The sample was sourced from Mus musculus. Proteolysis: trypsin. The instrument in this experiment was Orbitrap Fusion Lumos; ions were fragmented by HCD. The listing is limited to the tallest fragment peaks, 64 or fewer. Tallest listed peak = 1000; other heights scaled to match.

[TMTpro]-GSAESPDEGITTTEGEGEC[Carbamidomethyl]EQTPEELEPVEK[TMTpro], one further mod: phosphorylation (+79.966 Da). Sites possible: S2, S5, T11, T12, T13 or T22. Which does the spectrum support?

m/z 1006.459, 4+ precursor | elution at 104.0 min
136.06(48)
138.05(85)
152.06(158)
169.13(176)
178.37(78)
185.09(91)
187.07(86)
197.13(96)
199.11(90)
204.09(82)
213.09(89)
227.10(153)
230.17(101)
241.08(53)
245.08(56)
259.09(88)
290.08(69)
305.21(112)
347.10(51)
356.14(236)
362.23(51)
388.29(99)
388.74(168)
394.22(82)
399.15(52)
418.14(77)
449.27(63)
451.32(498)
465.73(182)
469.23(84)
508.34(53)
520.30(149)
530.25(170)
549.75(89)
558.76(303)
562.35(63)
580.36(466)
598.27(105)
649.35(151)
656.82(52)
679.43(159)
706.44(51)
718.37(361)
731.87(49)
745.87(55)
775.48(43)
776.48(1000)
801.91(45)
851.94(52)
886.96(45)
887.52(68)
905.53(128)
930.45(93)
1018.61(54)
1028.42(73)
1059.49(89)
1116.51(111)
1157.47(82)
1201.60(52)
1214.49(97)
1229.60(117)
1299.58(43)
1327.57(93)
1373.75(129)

The modification is on S5: [TMTpro]-GSAES[Phospho]PDEGITTTEGEGEC[Carbamidomethyl]EQTPEELEPVEK[TMTpro]. Supporting ion data: b2 at 449.27, b3 at 520.30 and b4 at 649.35. Fit: S5, not S2. A fit to b8 at 1157.47, b9 at 1214.49 and b10 at 1327.57 is obtained with S5 and not with T11. When tested against b8 at 1157.47, b9 at 1214.49 and b10 at 1327.57, the placement at S5 holds and the placement at T12 does not.

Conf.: 0.99
Interpreted peaks:
169.13: PV-CO internal
185.09: PD-CO internal
187.07: EG internal
197.13: PV internal
199.11: TP internal
213.09: PD internal
227.10: PE internal
241.08: EE-H2O internal
245.08: DE internal
259.09: EE internal
290.08: EC[Carbamidomethyl] internal
305.21: tag ion
347.10: GEC[Carbamidomethyl] internal
356.14: PEE internal
362.23: b1
388.74: y4++
399.15: PDEG internal
418.14: C[Carbamidomethyl]EQ internal
449.27: b2
451.32: y1
469.23: PEEL internal
520.30: b3
562.35: y2-H2O
580.36: y2
598.27: PEELE internal
649.35: b4
679.43: y3
718.37: b5-H3PO4
776.48: y4
887.52: y5-H2O
905.53: y5
930.45: b7-H3PO4
1018.61: y6
1028.42: b7
1059.49: b8-H3PO4
1116.51: b9-H3PO4
1157.47: b8
1214.49: b9
1229.60: b10-H3PO4
1299.58: a10
1327.57: b10
1373.75: y9